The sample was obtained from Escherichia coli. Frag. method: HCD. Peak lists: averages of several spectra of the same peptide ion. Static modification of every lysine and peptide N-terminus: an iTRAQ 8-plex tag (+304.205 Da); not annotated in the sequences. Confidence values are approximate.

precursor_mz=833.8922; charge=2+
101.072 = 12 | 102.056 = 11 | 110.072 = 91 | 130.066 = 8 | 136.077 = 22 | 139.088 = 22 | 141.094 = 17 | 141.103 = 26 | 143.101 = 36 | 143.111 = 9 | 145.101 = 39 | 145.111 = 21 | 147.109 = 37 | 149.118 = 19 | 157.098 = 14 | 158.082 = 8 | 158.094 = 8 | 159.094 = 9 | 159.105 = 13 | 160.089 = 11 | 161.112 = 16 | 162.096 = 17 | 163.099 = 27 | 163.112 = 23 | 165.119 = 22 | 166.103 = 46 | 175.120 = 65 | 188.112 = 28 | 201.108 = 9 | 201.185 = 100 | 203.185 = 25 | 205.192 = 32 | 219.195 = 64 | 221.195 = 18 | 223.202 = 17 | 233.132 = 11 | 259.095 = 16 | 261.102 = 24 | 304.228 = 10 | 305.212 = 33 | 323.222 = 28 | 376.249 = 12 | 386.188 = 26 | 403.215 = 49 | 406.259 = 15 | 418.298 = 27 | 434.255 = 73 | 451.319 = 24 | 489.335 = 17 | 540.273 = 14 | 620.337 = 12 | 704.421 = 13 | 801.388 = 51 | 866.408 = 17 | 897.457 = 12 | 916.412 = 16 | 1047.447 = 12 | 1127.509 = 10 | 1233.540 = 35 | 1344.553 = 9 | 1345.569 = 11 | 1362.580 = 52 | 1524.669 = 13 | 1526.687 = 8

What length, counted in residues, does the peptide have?
Its length is 10 residues.

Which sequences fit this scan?
1) EWMDNFHPMR (99%)

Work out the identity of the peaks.
| m/z | ion |
|---|---|
| 110.072 | H immonium |
| 434.255 | b1 |
| 175.120 | y1 |
| 801.388 | y6 |
| 403.215 | y3 |
| 1233.540 | y9 |
| 305.212 | tag ion |
| 386.188 | y3-NH3 |
| 866.408 | b4 |
| 916.412 | y7 |
| 406.259 | a1 |
| 540.273 | y4 |
| 620.337 | b2 |
| 1047.447 | y8 |
| 102.056 | E immonium |
| 1127.509 | b6 |
| 159.094 | W immonium |
| 158.094 | y1-NH3 |

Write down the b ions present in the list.
b1, b2, b4 and b6.